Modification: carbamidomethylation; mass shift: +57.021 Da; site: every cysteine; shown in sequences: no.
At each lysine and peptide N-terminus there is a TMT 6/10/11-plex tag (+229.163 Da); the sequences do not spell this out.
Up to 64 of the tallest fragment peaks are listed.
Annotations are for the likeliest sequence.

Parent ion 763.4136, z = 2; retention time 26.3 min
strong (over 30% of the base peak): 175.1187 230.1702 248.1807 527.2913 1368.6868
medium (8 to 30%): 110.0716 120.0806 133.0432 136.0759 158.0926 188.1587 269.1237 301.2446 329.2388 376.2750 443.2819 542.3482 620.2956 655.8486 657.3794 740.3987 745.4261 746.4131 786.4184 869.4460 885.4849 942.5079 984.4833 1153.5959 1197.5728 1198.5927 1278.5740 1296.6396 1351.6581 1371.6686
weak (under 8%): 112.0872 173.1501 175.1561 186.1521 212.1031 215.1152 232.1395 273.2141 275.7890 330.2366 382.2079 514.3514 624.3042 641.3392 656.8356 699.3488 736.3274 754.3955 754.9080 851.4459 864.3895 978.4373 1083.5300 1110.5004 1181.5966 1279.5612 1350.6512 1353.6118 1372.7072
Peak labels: 112.0872 [R-NH3 immonium], 158.0926 [y1-NH3], 175.1187 [y1], 215.1152 [y2-NH3], 230.1702 [whole tag], 232.1395 [y2], 301.2446 [a1], 329.2388 [b1], 443.2819 [b2], 514.3514 [a3], 527.2913 [y5], 542.3482 [b3], 624.3042 [y7-NH3], 641.3392 [y7], 657.3794 [b4], 740.3987 [y8], 754.3955 [prec-H2O(2+)], 754.9080 [prec-NH3(2+)], 786.4184 [b5], 851.4459 [y9-H2O], 869.4460 [y9], 885.4849 [b6], 942.5079 [b7], 984.4833 [y10], 1083.5300 [y11], 1153.5959 [a10], 1181.5966 [b10], 1197.5728 [y12]
Candidates:
- VNVDEVGGE[-18.0106]ALGR, probability 85%
Monoisotopic mass: 1524.8099 Da; Precursor mass error: +1.8 ppm; Bonds covered: 11 of 12; Protein match: Hemoglobin subunit beta (HBB, P68871); Protein positions: 19-31; Taxon: Homo sapiens; Precursor neutral mass: 1524.813 Da

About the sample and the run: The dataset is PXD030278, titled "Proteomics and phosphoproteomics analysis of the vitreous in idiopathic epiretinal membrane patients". Organism(s): Homo sapiens. Conditions of this sample: material: vitreous humor. The proteins underwent trypsin digestion. Acquisition details: instrument Orbitrap Exploris 480, fragmentation HCD.